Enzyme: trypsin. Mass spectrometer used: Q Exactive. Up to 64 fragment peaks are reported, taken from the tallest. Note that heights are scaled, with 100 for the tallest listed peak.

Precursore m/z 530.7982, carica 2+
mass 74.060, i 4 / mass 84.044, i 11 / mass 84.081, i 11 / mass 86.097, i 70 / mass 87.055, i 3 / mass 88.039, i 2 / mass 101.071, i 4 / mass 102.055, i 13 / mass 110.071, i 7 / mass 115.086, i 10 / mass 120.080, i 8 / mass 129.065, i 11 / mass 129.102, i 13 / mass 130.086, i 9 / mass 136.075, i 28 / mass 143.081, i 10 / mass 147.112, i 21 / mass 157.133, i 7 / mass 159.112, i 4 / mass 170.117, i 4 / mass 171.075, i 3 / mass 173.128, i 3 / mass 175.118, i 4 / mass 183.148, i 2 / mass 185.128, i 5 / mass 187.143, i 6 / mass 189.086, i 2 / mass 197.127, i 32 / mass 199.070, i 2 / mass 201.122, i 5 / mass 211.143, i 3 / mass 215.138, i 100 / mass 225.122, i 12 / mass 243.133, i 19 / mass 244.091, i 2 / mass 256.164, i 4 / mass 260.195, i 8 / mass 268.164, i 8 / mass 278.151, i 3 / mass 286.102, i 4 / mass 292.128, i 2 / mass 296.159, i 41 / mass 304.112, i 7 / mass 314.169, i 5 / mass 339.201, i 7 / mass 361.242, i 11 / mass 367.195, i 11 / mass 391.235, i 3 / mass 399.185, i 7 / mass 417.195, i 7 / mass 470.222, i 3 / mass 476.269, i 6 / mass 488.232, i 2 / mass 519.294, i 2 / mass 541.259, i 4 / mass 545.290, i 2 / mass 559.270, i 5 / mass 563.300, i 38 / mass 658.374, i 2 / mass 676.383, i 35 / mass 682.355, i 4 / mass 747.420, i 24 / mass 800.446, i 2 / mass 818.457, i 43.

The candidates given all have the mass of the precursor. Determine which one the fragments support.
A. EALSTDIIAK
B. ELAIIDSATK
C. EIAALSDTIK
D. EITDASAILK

C fits best.

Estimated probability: 99%
Interpreted peaks: imm(T) = 74.060; imm(E-H2O) = 84.044; imm(K-NH3) = 84.081; imm(L/I) = 86.097; imm(D) = 88.039; a1 = 102.055; int(AA-CO) = 115.086; y1-H2O = 129.102; y1-NH3 = 130.086; int(AA) = 143.081; y1 = 147.112; int(IA-CO) = 157.133; int(LS-CO) = 173.128; int(IA) = 185.128; int(LS) = 201.122; a2 = 215.138; b2-H2O = 225.122; b2 = 243.133; int(IAA) = 256.164; y2 = 260.195; int(SDT-H2O) = 286.102; b3-H2O = 296.159; int(SDT) = 304.112; b3 = 314.169; y3 = 361.242; b4-H2O = 367.195; int(LSDT) = 417.195; y4 = 476.269; y5-H2O = 545.290; y5 = 563.300; y6-H2O = 658.374; y6 = 676.383; y7 = 747.420; y8-H2O = 800.446; y8 = 818.457